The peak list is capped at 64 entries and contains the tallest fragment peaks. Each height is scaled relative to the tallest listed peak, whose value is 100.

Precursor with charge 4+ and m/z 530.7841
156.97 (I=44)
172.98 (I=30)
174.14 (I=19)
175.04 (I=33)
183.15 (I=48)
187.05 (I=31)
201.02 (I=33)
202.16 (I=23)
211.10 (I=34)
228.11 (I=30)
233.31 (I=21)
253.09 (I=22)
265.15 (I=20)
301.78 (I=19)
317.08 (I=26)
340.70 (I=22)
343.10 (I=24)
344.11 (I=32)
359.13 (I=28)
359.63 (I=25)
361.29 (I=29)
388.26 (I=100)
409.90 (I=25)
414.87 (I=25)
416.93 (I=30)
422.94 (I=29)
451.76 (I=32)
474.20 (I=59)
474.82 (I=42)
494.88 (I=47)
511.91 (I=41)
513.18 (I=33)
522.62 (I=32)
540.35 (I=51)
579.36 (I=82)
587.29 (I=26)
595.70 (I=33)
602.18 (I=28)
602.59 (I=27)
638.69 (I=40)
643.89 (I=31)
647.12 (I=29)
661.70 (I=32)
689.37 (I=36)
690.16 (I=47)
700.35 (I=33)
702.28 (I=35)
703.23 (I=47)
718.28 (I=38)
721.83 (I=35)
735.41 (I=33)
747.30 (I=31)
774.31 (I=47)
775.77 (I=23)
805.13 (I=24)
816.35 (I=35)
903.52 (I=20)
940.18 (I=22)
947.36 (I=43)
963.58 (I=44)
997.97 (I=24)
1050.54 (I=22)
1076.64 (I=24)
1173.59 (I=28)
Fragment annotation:
  540.35 y5
  703.23 y6 +Y
  816.35 y7 +L
  963.58 y8 +F
  1076.64 y9 +I
  1173.59 y10 +P
  587.29 y10^2+
  643.89 y11^2+ +L
  602.59 y15^3+
  947.36 b10
  474.20 b10^2+
  522.62 b11^2+ +P
  579.36 b12^2+ +I
Top candidate: GSGGGRPH[Carbamidomethyl]ALPIFLYAQGHK
Certainty: low, 50%
Not ruled out: [Carbamidomethyl]-GSGGGRPHALPIFLYAQGHK, very low, 10%
The doubt is over which residue is modified.
Measured neutral mass: 2119.107 Da

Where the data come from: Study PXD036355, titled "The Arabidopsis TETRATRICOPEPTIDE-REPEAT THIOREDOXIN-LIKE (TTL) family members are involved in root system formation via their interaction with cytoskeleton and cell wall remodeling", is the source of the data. Material from Arabidopsis thaliana was analysed. The sample: material: seedlings (2-week-old); extract: anti-GFP immunoprecipitate. Digest: trypsin. MS used: Orbitrap Fusion. The fragment scans are low resolution (about ±0.5 m/z).